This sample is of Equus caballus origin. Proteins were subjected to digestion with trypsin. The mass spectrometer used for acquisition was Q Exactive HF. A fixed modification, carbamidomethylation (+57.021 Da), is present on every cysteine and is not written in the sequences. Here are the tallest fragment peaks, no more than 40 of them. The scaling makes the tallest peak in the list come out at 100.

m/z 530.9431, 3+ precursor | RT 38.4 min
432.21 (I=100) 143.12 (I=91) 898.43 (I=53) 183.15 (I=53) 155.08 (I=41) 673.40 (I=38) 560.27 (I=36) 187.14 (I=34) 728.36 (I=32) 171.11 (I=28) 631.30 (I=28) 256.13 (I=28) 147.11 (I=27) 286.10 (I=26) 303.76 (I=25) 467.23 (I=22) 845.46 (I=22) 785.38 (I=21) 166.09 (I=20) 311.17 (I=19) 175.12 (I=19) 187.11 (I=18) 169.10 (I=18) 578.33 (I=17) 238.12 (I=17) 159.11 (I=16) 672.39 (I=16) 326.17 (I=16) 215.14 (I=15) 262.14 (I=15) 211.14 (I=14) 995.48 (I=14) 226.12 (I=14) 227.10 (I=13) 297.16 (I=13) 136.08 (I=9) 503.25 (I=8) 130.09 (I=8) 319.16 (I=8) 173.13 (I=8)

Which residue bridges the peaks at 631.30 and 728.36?
Observed difference: 97.06. Matching residue: proline (P). Residue mass: 97.05.

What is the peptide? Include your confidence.
GLTGPIGPP(+15.99)GPAGAP(+15.99)GDK
Reliability: 90%

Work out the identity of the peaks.
y1-NH3 130.09
a2 143.12
y1 147.11
int(GP) 155.08
int(PA) 169.10
b2 171.11
int(PI-CO) 183.15
int(LT-CO) 187.14
int(PI) 211.14
int(LT) 215.14
int(GPA) 226.12
int(TGP-H2O) 238.12
int(TGP) 256.13
y2 262.14
int(P(+15.99)GD) 286.10
int(PAGA) 297.16
b4-H2O 311.17
y3 319.16
y4 432.21
int(P(+15.99)GPAGA) 467.23
y5 503.25
y6 560.27
b7-H2O 578.33
y7 631.30
y8 728.36
y9 785.38
b10-H2O 845.46
y10 898.43
y11 995.48

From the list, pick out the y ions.
y1, y2, y3, y4, y5, y6, y7, y8, y9, y10 and y11.

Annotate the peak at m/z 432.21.
m/z 432.21 corresponds to y4, i.e. the last 4 residues (PGDK), charge 1+.

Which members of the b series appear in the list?
b2.

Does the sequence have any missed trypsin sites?
The peptide contains none.